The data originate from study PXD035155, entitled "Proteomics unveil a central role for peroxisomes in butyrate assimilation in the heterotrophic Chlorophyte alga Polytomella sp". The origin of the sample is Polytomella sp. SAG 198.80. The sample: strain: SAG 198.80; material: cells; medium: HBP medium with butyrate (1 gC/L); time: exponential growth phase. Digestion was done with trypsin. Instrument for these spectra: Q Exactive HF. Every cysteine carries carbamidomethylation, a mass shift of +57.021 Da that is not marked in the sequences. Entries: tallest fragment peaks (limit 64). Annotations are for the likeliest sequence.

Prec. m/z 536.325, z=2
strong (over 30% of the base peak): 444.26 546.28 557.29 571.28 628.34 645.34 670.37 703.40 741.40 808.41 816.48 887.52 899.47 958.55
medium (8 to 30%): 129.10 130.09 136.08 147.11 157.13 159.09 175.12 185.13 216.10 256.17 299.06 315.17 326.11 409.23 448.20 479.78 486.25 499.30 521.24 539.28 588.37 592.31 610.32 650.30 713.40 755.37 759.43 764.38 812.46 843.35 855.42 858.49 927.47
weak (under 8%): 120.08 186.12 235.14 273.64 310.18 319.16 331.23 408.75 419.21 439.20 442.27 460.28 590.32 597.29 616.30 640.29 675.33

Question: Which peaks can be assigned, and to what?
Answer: 147.11 (y1) | 331.23 (y3) | 460.28 (y4) | 588.37 (y5) | 703.40 (y6) | 816.48 (y7) | 408.75 (y7^2) | 887.52 (y8) | 444.26 (y8^2) | 479.78 (y9^2) | 185.13 (b2) | 256.17 (b3) | 129.10 (y1-H2O) | 130.09 (y1-NH3) | 442.27 (y4-H2O) | 157.13 (a2)

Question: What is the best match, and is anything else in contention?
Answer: LAALDKELAK - 99%

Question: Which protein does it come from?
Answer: Uncharacterized protein (PPAR00522_LOCUS10826, A0A7S0UX72, Polytomella parva), residues 185 to 194.

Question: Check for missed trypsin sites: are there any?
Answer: It contains 1, located after K6.